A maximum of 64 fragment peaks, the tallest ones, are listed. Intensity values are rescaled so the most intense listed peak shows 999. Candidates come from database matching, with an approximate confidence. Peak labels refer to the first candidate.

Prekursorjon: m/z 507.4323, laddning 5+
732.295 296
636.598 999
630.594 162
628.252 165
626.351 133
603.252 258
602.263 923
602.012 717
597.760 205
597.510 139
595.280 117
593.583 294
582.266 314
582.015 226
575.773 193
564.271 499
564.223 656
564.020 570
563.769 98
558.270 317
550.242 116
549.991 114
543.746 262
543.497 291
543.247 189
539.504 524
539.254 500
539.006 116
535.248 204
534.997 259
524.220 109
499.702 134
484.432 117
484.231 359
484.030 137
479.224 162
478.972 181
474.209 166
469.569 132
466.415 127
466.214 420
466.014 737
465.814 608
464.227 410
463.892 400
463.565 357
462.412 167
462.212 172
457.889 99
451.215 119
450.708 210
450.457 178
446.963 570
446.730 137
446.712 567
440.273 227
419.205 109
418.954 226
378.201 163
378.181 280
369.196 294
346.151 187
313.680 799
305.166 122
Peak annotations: y4-17(2+) 305.166, y4(2+) 313.680, b3 346.151, y5-18(2+) 369.196, y5(2+) 378.201, y3 440.273, y6(2+) 446.730, y17(5+) 465.814, y17(5+) 13C 466.014, y17(5+) 13C2 466.214, y17(5+) 13C3 466.415, y10(3+) 469.569, b4 474.209, b8(2+) 499.702, y12(3+) 558.270, b9(2+) 564.223, y8(2+) 575.773, b14(3+) 593.583, b5 603.252, y4 626.351, b10(2+) 628.252, b15(3+) 636.598, b6 732.295
Likeliest peptide: (pyro)-QPHQEEEHEQKEEHEWHRK, 99%
Mods: cyclisation to pyroglutamate on the N-terminus; Formula: C108H153N35O37; Error: +3.3 ppm; Intensity explained: 40%; Order not fixed by the main ion series: Q1-P2, H17-K19

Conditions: For digestion, trypsin was used. These are CID spectra acquired on LTQ Orbitrap.